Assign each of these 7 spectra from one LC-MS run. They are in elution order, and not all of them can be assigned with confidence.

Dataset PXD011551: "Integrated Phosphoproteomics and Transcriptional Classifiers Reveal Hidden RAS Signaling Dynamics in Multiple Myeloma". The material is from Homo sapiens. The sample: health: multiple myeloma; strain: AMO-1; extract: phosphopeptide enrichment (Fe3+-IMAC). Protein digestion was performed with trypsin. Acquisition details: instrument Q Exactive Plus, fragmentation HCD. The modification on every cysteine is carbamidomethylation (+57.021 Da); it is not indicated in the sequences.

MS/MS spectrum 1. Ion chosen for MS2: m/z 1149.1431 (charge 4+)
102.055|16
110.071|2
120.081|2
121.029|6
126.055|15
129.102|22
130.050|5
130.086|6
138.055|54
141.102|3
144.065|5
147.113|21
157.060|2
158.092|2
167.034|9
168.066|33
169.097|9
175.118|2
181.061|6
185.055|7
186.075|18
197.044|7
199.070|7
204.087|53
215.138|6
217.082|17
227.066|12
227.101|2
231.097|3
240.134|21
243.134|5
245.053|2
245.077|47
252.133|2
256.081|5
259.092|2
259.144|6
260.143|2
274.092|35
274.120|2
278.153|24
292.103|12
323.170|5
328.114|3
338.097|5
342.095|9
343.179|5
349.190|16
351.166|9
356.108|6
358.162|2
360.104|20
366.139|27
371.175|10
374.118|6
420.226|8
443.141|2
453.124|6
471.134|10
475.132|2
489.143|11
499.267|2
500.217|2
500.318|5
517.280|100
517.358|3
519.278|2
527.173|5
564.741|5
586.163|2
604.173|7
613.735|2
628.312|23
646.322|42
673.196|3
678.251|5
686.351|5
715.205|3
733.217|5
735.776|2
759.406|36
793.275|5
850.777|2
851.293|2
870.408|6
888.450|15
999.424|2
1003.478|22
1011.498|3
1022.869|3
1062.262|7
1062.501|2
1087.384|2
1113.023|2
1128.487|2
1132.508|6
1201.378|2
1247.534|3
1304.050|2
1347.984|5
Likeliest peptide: NAKKEDS(ph)DEEEDDDS(ph)EEDEEDDEDEDEDEDEIEPAAMK picked at isotope +1
Estimated probability: 99%
Marked peaks: {"147.113": "y1", "278.153": "y2", "349.190": "y3", "420.226": "y4", "517.280": "y5", "259.144": "y5^2", "646.322": "y6", "759.406": "y7", "888.450": "y8", "1003.478": "y9", "1132.508": "y10", "1247.534": "y11", "686.351": "b6", "613.735": "b10^2", "678.251": "b11^2", "735.776": "b12^2", "793.275": "b13^2", "129.102": "y1-18", "130.086": "y1-17", "260.143": "y2-18", "628.312": "y6-18", "500.217": "b9-98^2", "1128.487": "b10-98", "564.741": "b10-98^2", "158.092": "a2", "240.134": "int PAA", "274.120": "int AAM", "342.095": "int EDD-18", "356.108": "int DEE-18", "358.162": "int DEI", "360.104": "int EDD", "371.175": "int PAAM", "374.118": "int DEE", "475.132": "int EDDD", "489.143": "int EEDD", "102.055": "Imm-E"}

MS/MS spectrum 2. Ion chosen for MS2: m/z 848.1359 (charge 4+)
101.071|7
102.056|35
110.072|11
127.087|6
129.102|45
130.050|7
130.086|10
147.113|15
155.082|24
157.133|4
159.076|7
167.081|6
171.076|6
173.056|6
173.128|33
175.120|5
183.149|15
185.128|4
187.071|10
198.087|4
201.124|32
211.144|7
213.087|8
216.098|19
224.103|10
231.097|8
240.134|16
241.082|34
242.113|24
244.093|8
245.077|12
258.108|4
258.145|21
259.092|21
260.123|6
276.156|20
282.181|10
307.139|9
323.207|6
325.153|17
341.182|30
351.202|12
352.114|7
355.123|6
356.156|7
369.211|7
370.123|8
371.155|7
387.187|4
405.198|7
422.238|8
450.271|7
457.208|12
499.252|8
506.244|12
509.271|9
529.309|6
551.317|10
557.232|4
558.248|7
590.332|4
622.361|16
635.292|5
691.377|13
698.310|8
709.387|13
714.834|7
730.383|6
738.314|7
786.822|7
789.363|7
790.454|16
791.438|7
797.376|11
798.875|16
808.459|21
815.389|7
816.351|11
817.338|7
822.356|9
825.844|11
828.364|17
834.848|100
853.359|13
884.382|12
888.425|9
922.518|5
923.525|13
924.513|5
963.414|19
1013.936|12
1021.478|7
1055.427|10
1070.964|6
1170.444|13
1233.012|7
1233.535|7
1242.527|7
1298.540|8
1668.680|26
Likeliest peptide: TVGT(ph)PIASVPGSTNTGTVPGSEKDSDSMETEEK picked at isotope +1
Estimated probability: 70%
Other candidates: T(ph)VGTPIASVPGSTNTGTVPGSEKDSDSMETEEK picked at isotope +1 (prob. 20%)
The site of the modification is ambiguous.
Marked peaks, taking the likeliest candidate: {"147.113": "y1", "276.156": "y2", "405.198": "y3", "506.244": "y4", "635.292": "y5", "853.359": "y7", "1055.427": "y9", "1170.444": "y10", "1298.540": "y11", "1668.680": "y15", "834.848": "y15^2", "884.382": "y16^2", "963.414": "y18^2", "1013.936": "y19^2", "1070.964": "y20^2", "828.364": "y24^3", "201.124": "b2", "258.145": "b3", "129.102": "y1-18", "130.086": "y1-17", "387.187": "y3-18", "825.844": "y15-18^2", "1233.535": "y24-17^2", "240.134": "b3-18", "341.182": "b4-98", "551.317": "b6-98", "622.361": "b7-98", "709.387": "b8-98", "808.459": "b9-98", "888.425": "b9-18", "173.128": "a2", "127.087": "int PG-28", "155.082": "int PG", "157.133": "int IA-28", "159.076": "int AS", "183.149": "int PI-28", "185.128": "int IA", "198.087": "int TN-18", "211.144": "int PI", "213.087": "int ET-18", "216.098": "int TN", "224.103": "int PGS-18", "231.097": "int ET", "241.082": "int EE-18", "242.113": "int PGS", "259.092": "int EE", "260.123": "int TGT", "282.181": "int PIA", "369.211": "int PIAS", "371.155": "int PGSE", "457.208": "int PGSTN", "499.252": "int PGSEK", "558.248": "int PGSTNT", "102.056": "Imm-E"}

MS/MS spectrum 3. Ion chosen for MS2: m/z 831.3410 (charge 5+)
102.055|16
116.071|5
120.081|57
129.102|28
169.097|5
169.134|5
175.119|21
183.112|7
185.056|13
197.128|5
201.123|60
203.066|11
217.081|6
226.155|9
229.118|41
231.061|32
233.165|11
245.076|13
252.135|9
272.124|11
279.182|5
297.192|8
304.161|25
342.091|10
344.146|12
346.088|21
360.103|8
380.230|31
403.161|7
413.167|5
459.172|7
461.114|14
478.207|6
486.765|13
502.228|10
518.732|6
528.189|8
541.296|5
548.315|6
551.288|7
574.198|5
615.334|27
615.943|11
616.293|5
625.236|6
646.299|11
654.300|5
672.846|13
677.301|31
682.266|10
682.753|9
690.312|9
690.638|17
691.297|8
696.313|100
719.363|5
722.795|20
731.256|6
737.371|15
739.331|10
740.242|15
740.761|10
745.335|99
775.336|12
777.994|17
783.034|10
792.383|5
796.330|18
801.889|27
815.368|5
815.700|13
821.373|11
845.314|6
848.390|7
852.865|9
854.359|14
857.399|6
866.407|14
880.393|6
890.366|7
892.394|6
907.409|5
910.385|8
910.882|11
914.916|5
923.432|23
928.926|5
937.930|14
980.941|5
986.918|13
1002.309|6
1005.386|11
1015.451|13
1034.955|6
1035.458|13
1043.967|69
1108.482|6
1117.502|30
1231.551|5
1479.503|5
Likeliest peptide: KPAT(ph)PAEDDEDDDIDLFGS(ph)DNEEEDKEAAQLREER picked at isotope +1
Estimated probability: 99%
Marked peaks: {"175.119": "y1", "304.161": "y2", "486.765": "y8^2", "551.288": "y9^2", "615.334": "y10^2", "672.846": "y11^2", "737.371": "y12^2", "801.889": "y13^2", "866.407": "y14^2", "923.432": "y15^2", "980.941": "y16^2", "654.300": "y16^3", "777.994": "y19^3", "226.155": "b2", "297.192": "b3", "478.207": "b4", "646.299": "b6", "775.336": "b7", "890.366": "b8", "1005.386": "b9", "625.236": "b11^2", "682.753": "b12^2", "1479.503": "b13", "857.399": "y14-18^2", "914.916": "y15-17^2", "1015.451": "y17-98^2", "1043.967": "y18-98^2", "1117.502": "y19-98^2", "1231.551": "y21-98^2", "279.182": "b3-18", "380.230": "b4-98", "548.315": "b6-98", "792.383": "b8-98", "907.409": "b9-98", "518.732": "b10-98^2", "731.256": "b13-18^2", "845.314": "b15-18^2", "272.124": "int EAA", "342.091": "int EDD-18", "344.146": "int DDI", "346.088": "int DDD", "360.103": "int EDD", "413.167": "int PAED", "459.172": "int DDDI", "528.189": "int PAEDD", "102.055": "Imm-E", "120.081": "Imm-F"}

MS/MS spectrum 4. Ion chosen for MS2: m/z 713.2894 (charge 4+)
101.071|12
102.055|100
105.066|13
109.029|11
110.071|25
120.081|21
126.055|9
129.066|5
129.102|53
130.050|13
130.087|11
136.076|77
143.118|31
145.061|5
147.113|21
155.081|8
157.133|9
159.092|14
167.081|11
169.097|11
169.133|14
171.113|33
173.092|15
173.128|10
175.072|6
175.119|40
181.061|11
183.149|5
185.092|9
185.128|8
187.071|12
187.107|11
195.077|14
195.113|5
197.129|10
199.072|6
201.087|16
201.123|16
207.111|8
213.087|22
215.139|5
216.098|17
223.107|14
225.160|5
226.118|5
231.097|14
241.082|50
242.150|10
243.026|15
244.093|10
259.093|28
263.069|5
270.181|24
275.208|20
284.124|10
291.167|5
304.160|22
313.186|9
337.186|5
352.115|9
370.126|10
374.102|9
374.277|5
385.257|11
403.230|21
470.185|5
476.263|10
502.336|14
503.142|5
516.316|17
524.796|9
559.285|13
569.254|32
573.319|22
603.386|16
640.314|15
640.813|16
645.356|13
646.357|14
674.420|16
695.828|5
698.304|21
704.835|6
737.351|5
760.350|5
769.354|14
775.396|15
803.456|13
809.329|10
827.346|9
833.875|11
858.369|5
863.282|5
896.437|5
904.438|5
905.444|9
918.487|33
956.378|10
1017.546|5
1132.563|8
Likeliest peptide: GDLS(ph)DVEEEEEEEM(ox)DVDEATGAVKK picked at isotope +1
Estimated probability: 99%
Marked peaks: {"147.113": "y1", "275.208": "y2", "374.277": "y3", "502.336": "y5", "603.386": "y6", "674.420": "y7", "803.456": "y8", "918.487": "y9", "1017.546": "y10", "640.314": "y12^2", "704.835": "y13^2", "769.354": "y14^2", "833.875": "y15^2", "129.102": "y1-18", "130.087": "y1-17", "695.828": "y13-18^2", "760.350": "y14-18^2", "470.185": "b5-98", "569.254": "b6-98", "698.304": "b7-98", "827.346": "b8-98", "956.378": "b9-98", "145.061": "a2", "102.055": "Imm-E", "640.813": "y12^2 M+1"}

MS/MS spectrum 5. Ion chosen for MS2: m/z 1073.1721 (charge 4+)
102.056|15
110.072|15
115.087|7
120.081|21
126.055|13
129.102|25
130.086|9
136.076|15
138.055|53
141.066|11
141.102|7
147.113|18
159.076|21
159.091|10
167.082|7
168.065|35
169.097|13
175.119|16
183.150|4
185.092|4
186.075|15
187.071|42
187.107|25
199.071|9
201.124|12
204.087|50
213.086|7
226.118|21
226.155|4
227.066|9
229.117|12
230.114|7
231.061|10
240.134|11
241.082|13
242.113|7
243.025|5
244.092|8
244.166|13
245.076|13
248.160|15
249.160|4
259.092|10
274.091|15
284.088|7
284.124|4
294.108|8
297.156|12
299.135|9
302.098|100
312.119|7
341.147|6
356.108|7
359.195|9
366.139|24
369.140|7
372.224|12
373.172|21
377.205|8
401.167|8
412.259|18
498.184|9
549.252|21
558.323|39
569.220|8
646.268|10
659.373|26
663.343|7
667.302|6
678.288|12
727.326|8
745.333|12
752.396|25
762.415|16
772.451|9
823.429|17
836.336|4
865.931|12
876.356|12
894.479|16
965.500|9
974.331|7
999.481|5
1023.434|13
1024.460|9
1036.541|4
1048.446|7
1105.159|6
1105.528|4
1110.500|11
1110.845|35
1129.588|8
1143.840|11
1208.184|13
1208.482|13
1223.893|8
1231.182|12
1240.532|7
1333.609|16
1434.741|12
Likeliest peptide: VESSENVPS(ph)PTHPPVVIN(deam)AADDDEDDDDQFS(ph)EEGDETK
Estimated probability: 50%
Other candidates: VESSENVPS(ph)PTHPPVVINAADDDEDDDDQFS(ph)EEGDETK picked at isotope +1 (prob. 25%); VESSENVPS(ph)PTHPPVVINAADDDEDDDDQ(deam)FS(ph)EEGDETK (prob. 10%); something unlisted (prob. 15%)
Deamidation and a 13C precursor both add about 1 Da.
Marked peaks, taking the likeliest candidate: {"147.113": "y1", "248.160": "y2", "377.205": "y3", "549.252": "y5", "678.288": "y6", "974.331": "y8", "229.117": "b2", "646.268": "b6", "745.333": "b7", "129.102": "y1-18", "130.086": "y1-17", "359.195": "y3-18", "876.356": "y8-98", "1023.434": "y9-98", "727.326": "b7-18", "201.124": "a2", "102.056": "Imm-E", "110.072": "Imm-H", "120.081": "Imm-F"}

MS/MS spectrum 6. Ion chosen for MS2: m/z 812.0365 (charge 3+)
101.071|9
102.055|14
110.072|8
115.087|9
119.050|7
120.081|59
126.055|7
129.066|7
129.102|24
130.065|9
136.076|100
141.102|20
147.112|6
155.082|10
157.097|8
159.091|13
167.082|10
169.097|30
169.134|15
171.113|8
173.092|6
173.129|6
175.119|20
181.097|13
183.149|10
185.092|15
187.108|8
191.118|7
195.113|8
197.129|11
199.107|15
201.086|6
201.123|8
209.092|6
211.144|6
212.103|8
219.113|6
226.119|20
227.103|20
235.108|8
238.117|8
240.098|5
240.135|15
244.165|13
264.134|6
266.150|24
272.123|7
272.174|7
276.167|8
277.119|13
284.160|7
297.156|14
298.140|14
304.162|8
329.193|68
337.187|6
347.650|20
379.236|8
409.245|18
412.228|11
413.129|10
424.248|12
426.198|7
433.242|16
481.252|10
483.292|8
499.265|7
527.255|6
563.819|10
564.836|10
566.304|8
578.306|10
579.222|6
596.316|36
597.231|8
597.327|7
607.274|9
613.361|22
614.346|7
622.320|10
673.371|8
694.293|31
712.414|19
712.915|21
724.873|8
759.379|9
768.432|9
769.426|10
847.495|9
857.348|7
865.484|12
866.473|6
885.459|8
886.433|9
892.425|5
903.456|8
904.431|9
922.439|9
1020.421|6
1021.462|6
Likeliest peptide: QKDFLDGVYAFEYYPST(ph)PGR picked at isotope +1
Estimated probability: 80%
Other candidates: QKDFLDGVYAFEYYPS(ph)TPGR picked at isotope +1 (prob. 10%)
The site of the modification is ambiguous.
Marked peaks, taking the likeliest candidate: {"175.119": "y1", "329.193": "y3", "694.293": "y6", "347.650": "y6^2", "857.348": "y7", "1020.421": "y8", "903.456": "b8", "412.228": "y4-98", "499.265": "y5-98", "596.316": "y6-98", "759.379": "y7-98", "922.439": "y8-98", "240.135": "b2-17", "120.081": "b2-18^2", "886.433": "b8-17", "101.071": "a1", "272.123": "int DGV", "102.055": "Imm-E", "136.076": "Imm-Y"}

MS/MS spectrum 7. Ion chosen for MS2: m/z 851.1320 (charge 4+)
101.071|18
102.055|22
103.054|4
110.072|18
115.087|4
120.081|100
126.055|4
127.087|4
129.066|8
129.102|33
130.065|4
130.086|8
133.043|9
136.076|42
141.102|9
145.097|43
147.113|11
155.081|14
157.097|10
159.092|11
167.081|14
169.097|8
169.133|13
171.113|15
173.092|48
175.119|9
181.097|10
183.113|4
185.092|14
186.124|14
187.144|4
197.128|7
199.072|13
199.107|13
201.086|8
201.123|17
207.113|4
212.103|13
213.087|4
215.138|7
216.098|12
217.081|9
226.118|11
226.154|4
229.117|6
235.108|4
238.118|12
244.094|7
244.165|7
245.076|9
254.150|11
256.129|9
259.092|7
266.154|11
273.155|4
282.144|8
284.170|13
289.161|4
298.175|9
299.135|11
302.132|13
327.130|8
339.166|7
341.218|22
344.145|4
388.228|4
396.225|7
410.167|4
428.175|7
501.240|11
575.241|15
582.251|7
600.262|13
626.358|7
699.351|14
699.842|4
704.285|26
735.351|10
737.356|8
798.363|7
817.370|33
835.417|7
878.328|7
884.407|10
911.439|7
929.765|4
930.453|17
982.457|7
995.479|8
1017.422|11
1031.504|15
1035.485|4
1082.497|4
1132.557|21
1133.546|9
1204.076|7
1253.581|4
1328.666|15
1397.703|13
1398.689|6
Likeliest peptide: TAESQT(ph)PTPSATSFFSGKS(ph)PVTTLLECMHK picked at isotope +1
Estimated probability: 70%
Other candidates: TAES(ph)QTPTPSATSFFSGKS(ph)PVTTLLECMHK picked at isotope +1 (prob. 15%); TAESQTPT(ph)PSATSFFSGKS(ph)PVTTLLECMHK picked at isotope +1 (prob. 10%)
The site of the modification is ambiguous.
Marked peaks, taking the likeliest candidate: {"147.113": "y1", "284.170": "y2", "575.241": "y4", "704.285": "y5", "817.370": "y6", "930.453": "y7", "1031.504": "y8", "1132.557": "y9", "1328.666": "y11", "884.407": "y15^2", "173.092": "b2", "302.132": "b3", "129.102": "y1-18", "130.086": "y1-17", "1397.703": "y12-98", "699.351": "y12-98^2", "835.417": "y15-98^2", "1204.076": "y22-98^2", "155.081": "b2-18", "600.262": "b6-98", "798.363": "b8-98", "878.328": "b8-18", "982.457": "b10-98", "145.097": "a2", "157.097": "int PS-28", "167.081": "int PS-18", "169.133": "int PV-28", "171.113": "int PT-28", "181.097": "int PT-18", "183.113": "int VT-18", "185.092": "int PS", "186.124": "int GK", "187.144": "int TL-28", "197.128": "int PV", "199.072": "int ES-18", "199.107": "int PT", "201.086": "int AE", "201.123": "int VT", "207.113": "int SF-28", "215.138": "int TL", "216.098": "int SQ", "217.081": "int ES", "235.108": "int SF", "238.118": "int PSA-18", "256.129": "int PSA", "273.155": "int SGK", "298.175": "int PVT", "101.071": "Imm-Q", "102.055": "Imm-E", "110.072": "Imm-H", "120.081": "Imm-F", "133.043": "Imm-C(cam)"}